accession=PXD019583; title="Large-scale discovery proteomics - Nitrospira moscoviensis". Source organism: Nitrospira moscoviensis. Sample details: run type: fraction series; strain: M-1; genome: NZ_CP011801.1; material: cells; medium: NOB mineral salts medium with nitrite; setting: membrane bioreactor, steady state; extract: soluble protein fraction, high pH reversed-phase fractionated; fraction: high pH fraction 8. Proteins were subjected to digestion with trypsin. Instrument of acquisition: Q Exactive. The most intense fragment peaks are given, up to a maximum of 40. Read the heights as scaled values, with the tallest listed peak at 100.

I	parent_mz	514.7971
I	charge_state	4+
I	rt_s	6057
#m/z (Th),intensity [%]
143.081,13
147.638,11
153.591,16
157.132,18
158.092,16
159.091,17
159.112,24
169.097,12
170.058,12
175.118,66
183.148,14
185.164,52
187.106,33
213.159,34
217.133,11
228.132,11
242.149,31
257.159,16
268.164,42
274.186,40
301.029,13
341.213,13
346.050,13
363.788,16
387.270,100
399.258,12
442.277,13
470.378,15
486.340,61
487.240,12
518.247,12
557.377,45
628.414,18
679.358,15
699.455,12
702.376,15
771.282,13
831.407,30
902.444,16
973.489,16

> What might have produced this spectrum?
VSVLQPPHWLAEAAAVIVR 0.99

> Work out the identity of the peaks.
143.081 -> int AA, 158.092 -> y1-NH3, 159.091 -> immonium W, 159.112 -> a2, 169.097 -> b2-H2O, 175.118 -> y1, 185.164 -> int VL-CO, 187.106 -> b2, 213.159 -> int VL, 242.149 -> int LQ, 257.159 -> y2-NH3, 268.164 -> b3-H2O, 274.186 -> y2, 387.270 -> y3, 399.258 -> b4, 486.340 -> y4, 518.247 -> int PPHW, 557.377 -> y5, 628.414 -> y6, 679.358 -> b12^2+, 699.455 -> y7